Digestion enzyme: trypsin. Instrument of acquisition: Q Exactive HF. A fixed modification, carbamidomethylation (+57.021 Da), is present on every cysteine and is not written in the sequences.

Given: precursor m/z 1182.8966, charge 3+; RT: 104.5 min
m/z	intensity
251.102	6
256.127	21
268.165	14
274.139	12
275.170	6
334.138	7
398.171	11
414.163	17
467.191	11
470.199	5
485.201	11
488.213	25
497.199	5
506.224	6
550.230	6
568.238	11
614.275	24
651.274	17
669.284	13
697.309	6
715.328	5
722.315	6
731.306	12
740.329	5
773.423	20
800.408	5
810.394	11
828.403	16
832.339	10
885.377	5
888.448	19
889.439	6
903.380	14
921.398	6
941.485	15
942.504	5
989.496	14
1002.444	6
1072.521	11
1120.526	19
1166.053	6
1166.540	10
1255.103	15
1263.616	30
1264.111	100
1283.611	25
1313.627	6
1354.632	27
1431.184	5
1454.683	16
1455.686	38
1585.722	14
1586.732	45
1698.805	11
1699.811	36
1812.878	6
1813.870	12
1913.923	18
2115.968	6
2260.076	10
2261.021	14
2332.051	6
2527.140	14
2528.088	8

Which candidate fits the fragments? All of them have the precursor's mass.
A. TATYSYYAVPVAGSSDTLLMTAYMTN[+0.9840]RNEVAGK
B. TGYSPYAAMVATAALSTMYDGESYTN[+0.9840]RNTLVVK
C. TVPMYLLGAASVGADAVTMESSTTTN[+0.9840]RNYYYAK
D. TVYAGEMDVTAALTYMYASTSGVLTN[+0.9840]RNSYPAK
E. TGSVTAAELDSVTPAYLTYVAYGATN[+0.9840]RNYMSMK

Candidate A. Matched b and y ions: 19 for A, 3 for B, 0 for C, 1 for D and 0 for E.

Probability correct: 95%
Fragment assignments:
int YS	251.102
b(3)-H2O	256.127
int AVP	268.165
b(3)	274.139
y(3)	275.170
int YYA	398.171
int YSY	414.163
int MTAY	467.191
int SYYA	485.201
b(5)-H2O	506.224
b(6)-H2O	669.284
y(7)	773.423
b(7)-H2O	832.339
y(8)	888.448
b(8)-H2O	903.380
b(8)	921.398
y(9)	989.496
b(9)-H2O	1002.444
y(10)	1120.526
y(22) 2+	1166.053
y(24)-H2O 2+	1255.103
y(24) 2+	1264.111
y(11)	1283.611
y(25) 2+	1313.627
y(12)	1354.632
y(13)	1455.686
y(14)	1586.732
y(15)	1699.811
y(16)	1812.878
y(16) isotope	1813.870
y(17)	1913.923
y(19)	2115.968
y(21)	2260.076